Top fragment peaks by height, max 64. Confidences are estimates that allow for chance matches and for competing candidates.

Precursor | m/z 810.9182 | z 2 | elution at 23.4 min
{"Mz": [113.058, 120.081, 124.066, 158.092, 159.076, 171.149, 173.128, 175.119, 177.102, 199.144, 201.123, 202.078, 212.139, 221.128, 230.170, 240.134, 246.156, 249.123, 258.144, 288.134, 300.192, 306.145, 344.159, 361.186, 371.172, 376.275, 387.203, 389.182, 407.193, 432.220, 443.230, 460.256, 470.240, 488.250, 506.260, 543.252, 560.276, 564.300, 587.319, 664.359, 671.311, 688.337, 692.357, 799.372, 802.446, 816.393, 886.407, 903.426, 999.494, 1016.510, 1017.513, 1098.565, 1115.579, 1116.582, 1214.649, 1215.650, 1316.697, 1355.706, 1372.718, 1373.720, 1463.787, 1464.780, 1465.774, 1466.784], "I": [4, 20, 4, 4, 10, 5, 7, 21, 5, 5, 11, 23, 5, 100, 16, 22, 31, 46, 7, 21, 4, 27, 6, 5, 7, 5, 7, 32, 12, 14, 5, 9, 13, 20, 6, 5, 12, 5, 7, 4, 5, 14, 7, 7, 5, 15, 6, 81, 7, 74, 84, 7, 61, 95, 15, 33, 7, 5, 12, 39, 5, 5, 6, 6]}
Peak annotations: 175.12 = y1, 246.16 = y2, 432.22 = y4, 560.28 = y5, 688.34 = y6, 816.39 = y7, 903.43 = y8, 1016.51 = y9, 1115.58 = y10, 1214.65 = y11, 1372.72 = y13, 249.12 = b2, 306.15 = b3, 407.19 = b4, 506.26 = b5, 158.09 = y1-NH3, 543.25 = y5-NH3, 671.31 = y6-NH3, 799.37 = y7-NH3, 886.41 = y8-NH3, 999.49 = y9-NH3, 288.13 = b3-H2O, 389.18 = b4-H2O, 488.25 = b5-H2O, 587.32 = b6-H2O, 221.13 = a2, 159.08 = internal GT, 171.15 = internal VV-CO, 173.13 = internal TV-CO, 199.14 = internal VV, 201.12 = internal TV, 240.13 = internal GTV-H2O, 258.14 = internal GTV, 300.19 = internal TVV, 344.16 = internal SQQ, 120.08 = Imm-F, 1017.51 = y9 13C
What it could be:
1) TFGTVVLSQQQGEAR (confidence 0.99)
Elemental formula: C69H113N21O24 | Precursor mass error: -3.0 ppm | Explained intensity: 71% | Bond coverage: 12 of 14 | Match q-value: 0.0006 | Precursor neutral mass: 1619.822 Da | Residues whose order the peaks leave open: T1-F2, G12-E13

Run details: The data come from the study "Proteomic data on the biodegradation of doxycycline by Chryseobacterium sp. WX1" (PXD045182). Sample from Chryseobacterium sp. P567. Enzyme: trypsin. Run on Orbitrap Exploris 480, fragmented with HCD.